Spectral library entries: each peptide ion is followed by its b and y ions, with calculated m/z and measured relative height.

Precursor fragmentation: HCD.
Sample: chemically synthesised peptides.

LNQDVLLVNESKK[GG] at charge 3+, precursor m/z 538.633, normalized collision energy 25
228.134 ... 120 b2
261.156 ... 60 y1
303.166 ... 10 y4++
356.193 ... 40 b3
360.188 ... 160 y5++
389.251 ... 40 y2
409.722 ... 180 y6++
466.264 ... 60 y7++
471.220 ... 50 b4
476.283 ... 260 y3
522.806 ... 60 y8++
570.288 ... 220 b5
572.340 ... 30 y9++
605.325 ... 250 y4
629.854 ... 40 y10++
683.372 ... 549 b6
693.883 ... 140 y11++
719.368 ... 999 y5
750.904 ... 200 y12++
796.456 ... 400 b7
818.437 ... 350 y6
895.525 ... 50 b8
931.521 ... 100 y7
1009.568 ... 10 b9
1044.605 ... 30 y8

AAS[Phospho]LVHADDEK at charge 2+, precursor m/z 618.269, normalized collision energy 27
143.081 ... 60 b2
147.113 ... 420 y1
276.155 ... 450 y2
310.080 ... 70 b3
357.656 ... 90 y6++
391.182 ... 160 y3
407.190 ... 90 y7++
463.733 ... 170 y8++
506.209 ... 140 y4
547.232 ... 240 y9++
577.246 ... 420 y5
714.305 ... 999 y6
813.374 ... 430 y7
845.355 ... 90 b8
926.458 ... 230 y8
960.382 ... 280 b9
1089.425 ... 150 b10

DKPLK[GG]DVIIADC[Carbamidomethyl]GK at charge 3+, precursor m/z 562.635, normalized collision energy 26
147.113 ... 10 y1
204.134 ... 20 y2
244.129 ... 170 b2
332.160 ... 120 y6++
364.165 ... 100 y3
388.702 ... 90 y7++
406.219 ... 60 b6++
454.266 ... 50 b4
455.753 ... 170 b7++
479.192 ... 170 y4
512.295 ... 180 b8++
550.229 ... 619 y5
568.837 ... 60 b9++
604.356 ... 20 b10++
616.819 ... 20 y10++
663.313 ... 999 y6
696.404 ... 50 b5
721.887 ... 320 y12++
776.397 ... 470 y7
811.431 ... 90 b6
875.466 ... 40 y8
910.499 ... 350 b7
990.492 ... 50 y9
1023.583 ... 210 b8

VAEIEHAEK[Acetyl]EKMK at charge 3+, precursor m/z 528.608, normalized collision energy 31
147.113 ... 30 y1
171.113 ... 150 b2
278.153 ... 50 y2
300.155 ... 40 b3
406.248 ... 40 y3
521.771 ... 150 y8++
586.292 ... 100 y9++
642.834 ... 210 y10++
705.396 ... 30 y5
707.356 ... 629 y11++
742.874 ... 999 y12++
834.439 ... 50 y6
905.476 ... 100 y7
1042.535 ... 70 y8
1171.578 ... 30 y9

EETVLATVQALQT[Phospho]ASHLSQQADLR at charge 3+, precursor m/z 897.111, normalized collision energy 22
259.092 ... 90 b2
288.203 ... 60 y2
360.140 ... 80 b3
459.209 ... 160 b4
572.293 ... 80 b5
643.330 ... 80 b6
744.377 ... 70 b7
824.396 ... 150 y14++
859.915 ... 240 y15++
923.944 ... 270 y16++
973.478 ... 270 y17++
1024.002 ... 649 y18++
1059.521 ... 999 y19++
1116.063 ... 619 y20++
1165.597 ... 70 y21++
1216.121 ... 180 y22++

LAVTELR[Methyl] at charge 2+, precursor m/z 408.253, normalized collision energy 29
185.128 ... 529 b2
189.135 ... 150 y1
266.658 ... 20 y4++
284.197 ... 20 b3
302.219 ... 150 y2
316.192 ... 20 y5++
431.261 ... 210 y3
514.287 ... 20 b5
532.309 ... 839 y4
631.377 ... 999 y5
702.414 ... 519 y6

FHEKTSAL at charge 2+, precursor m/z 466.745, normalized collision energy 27
132.102 ... 140 y1
203.139 ... 80 y2
285.135 ... 529 b2
290.171 ... 10 y3
365.680 ... 20 b6++
391.219 ... 20 y4
393.211 ... 999 y7++
401.198 ... 190 b7++
414.177 ... 90 b3
519.314 ... 80 y5
542.272 ... 30 b4
643.320 ... 40 b5
648.356 ... 509 y6
730.352 ... 40 b6
785.415 ... 50 y7
801.389 ... 90 b7

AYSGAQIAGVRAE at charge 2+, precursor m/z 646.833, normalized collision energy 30
235.108 ... 300 b2
322.140 ... 100 b3
375.199 ... 240 y3
379.161 ... 50 b4
450.198 ... 100 b5
474.267 ... 80 y4
531.289 ... 519 y5
578.257 ... 110 b6
602.326 ... 999 y6
691.341 ... 70 b7
715.410 ... 529 y7
843.468 ... 490 y8
914.505 ... 160 y9
971.527 ... 300 y10
1058.559 ... 609 y11

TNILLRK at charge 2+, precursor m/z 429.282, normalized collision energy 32
147.113 ... 40 y1
216.098 ... 949 b2
303.214 ... 90 y2
321.737 ... 40 y5++
329.182 ... 120 b3
378.758 ... 110 y6++
416.298 ... 410 y3
529.382 ... 999 y4
642.466 ... 799 y5
711.451 ... 20 b6
756.509 ... 140 y6

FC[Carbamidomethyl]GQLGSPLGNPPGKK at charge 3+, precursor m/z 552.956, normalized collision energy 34
147.113 ... 130 y1
263.671 ... 110 y5++
308.106 ... 210 b2
332.229 ... 20 y3
365.128 ... 30 b3
429.282 ... 200 y4
454.272 ... 310 y9++
493.186 ... 190 b4
497.788 ... 30 y10++
526.335 ... 999 y5
582.840 ... 30 y12++
606.270 ... 30 b5
640.378 ... 110 y6
663.292 ... 60 b6
675.380 ... 30 y14++
697.399 ... 579 y7
750.324 ... 100 b7
755.396 ... 30 y15++
810.483 ... 210 y8
907.536 ... 400 y9
994.568 ... 70 y10
1051.589 ... 150 y11
1164.674 ... 90 y12

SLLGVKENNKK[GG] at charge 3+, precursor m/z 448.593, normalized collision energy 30
201.123 ... 330 b2
261.156 ... 170 y1
314.207 ... 20 b3
389.251 ... 40 y2
437.741 ... 310 y6++
487.275 ... 280 y7++
503.294 ... 40 y3
515.786 ... 500 y8++
572.328 ... 999 y9++
617.337 ... 100 y4
628.870 ... 20 y10++
746.379 ... 210 y5
874.474 ... 120 y6
973.543 ... 10 y7
1030.564 ... 20 y8

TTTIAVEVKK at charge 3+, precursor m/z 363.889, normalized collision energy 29
147.113 ... 420 y1
187.642 ... 80 y3++
203.103 ... 330 b2
275.208 ... 420 y2
301.697 ... 20 y5++
304.150 ... 20 b3
337.216 ... 70 y6++
374.276 ... 300 y3
393.758 ... 30 y7++
488.271 ... 30 b5
503.319 ... 390 y4
602.387 ... 320 y5
673.424 ... 999 y6
786.508 ... 220 y7